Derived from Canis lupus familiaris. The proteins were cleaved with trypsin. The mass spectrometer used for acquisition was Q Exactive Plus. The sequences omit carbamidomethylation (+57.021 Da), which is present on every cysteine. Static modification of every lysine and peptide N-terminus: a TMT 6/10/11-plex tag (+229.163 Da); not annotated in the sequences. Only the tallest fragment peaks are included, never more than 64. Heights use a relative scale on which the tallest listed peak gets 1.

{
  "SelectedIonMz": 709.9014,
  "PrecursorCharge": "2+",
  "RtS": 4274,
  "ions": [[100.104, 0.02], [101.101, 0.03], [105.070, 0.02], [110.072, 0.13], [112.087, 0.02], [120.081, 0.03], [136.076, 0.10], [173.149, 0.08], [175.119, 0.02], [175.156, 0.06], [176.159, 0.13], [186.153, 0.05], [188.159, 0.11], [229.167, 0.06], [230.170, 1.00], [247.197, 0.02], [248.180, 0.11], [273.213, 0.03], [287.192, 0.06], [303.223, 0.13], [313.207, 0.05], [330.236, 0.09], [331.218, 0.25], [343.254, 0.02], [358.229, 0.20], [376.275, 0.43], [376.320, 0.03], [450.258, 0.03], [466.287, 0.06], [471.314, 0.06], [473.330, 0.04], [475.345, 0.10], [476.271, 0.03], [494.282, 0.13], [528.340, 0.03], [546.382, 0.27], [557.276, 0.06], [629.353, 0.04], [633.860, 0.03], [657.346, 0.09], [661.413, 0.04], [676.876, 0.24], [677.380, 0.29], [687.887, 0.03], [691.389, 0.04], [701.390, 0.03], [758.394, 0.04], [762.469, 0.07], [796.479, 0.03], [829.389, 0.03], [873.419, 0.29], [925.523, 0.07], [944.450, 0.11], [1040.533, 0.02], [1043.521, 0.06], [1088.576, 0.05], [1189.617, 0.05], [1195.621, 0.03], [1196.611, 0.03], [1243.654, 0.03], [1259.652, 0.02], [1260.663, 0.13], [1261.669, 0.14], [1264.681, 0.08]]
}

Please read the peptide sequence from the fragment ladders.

At charge 2+, a precursor m/z of 709.9014 gives a neutral mass of 1417.788 Da.

y series, reading in from the C-terminus, initial value water plus a proton (19.018):
y1 376.275: +357.257 = K(+229.16)
y2 475.345: +99.070 = V
y3 546.382: +71.037 = A
y4 661.413: +115.031 = D
y6 925.523: +264.110 = a mass that would fit T + Y
y7 1088.576: +163.053 = Y
Mass difference, last y ion to MH+: 330.22 = T with the terminal +229.16

b series, reading in from the N-terminus, initial value a proton (1.007):
b1 331.218: +330.211 = T with the terminal +229.16
b2 494.282: +163.064 = Y
b3 657.346: +163.064 = Y
b4 758.394: +101.048 = T
b5 873.419: +115.025 = D
b6 944.450: +71.031 = A
b7 1043.521: +99.071 = V
Subtract the last b ion from the whole peptide (MH+, less water): 357.26 = K(+229.16)

The spectrum is assigned to TYYTDAVK, calculated mass 1417.786 Da.

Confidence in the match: confident, 99%
Ion assignments:
| m/z | ion |
|---|---|
| 376.275 | y1 |
| 475.345 | y2 |
| 546.382 | y3 |
| 661.413 | y4 |
| 925.523 | y6 |
| 1088.576 | y7 |
| 331.218 | b1 |
| 494.282 | b2 |
| 657.346 | b3 |
| 758.394 | b4 |
| 873.419 | b5 |
| 944.450 | b6 |
| 1043.521 | b7 |
| 476.271 | b2-H2O |
| 303.223 | a1 |
| 466.287 | a2 |
| 629.353 | a3 |
| 701.390 | precursor-NH3(2+) |
| 136.076 | immonium Y |
| 230.170 | whole tag |